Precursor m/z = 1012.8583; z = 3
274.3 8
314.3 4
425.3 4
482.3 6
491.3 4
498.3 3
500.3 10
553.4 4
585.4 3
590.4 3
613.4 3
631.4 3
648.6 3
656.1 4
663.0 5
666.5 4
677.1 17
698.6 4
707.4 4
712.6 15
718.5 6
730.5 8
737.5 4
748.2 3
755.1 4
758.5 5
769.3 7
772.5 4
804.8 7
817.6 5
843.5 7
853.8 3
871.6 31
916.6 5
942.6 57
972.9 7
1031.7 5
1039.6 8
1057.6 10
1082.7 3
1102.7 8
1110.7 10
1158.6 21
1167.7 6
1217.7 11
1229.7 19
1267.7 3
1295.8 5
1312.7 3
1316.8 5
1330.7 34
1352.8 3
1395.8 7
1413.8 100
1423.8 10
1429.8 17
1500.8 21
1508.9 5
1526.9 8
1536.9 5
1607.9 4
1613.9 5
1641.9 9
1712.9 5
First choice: LPREEFVPAAGQGAIAVTATDPDVIEDVR 0.99
PTMs: none
Formula: C133H214N36O45
Share of listed intensity explained: 72%
Backbone bonds with an ion: 17 of 28
Measured neutral mass: 3035.553 Da
Peak annotations: 274.3 -> y2, 500.3 -> y4-H2O, 613.4 -> y5-H2O, 631.4 -> y5, 648.6 -> b12++, 677.1 -> b13++, 712.6 -> b14++, 730.5 -> y6, 769.3 -> b15++, 772.5 -> b6, 871.6 -> b7 or y17++, 942.6 -> y8, 1039.6 -> b9 or y9-H2O, 1057.6 -> y9, 1082.7 -> a10, 1110.7 -> b10, 1158.6 -> y10, 1167.7 -> b11, 1229.7 -> y11, 1295.8 -> b12, 1312.7 -> y12-H2O, 1330.7 -> y12, 1352.8 -> b13, 1413.8 -> y27++, 1423.8 -> b14, 1429.8 -> y13, 1500.8 -> y14, 1536.9 -> b15, 1607.9 -> b16, 1613.9 -> y15

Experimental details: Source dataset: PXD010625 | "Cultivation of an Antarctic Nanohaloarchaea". Recorded for this sample: run type: fraction series; organism: Candidatus Nanohaloarchaeum antarcticus with Halorubrum lacusprofundi (enrichment co-culture); material: cells (whole cell protein extract); extract: SDS-PAGE gel slice, in-gel trypsin digest; fraction: gel slice 52-95 kDa. Digest: trypsin. Spectra were acquired on Orbitrap Fusion Lumos. Fragment masses are of low resolution, good to about 0.5 m/z.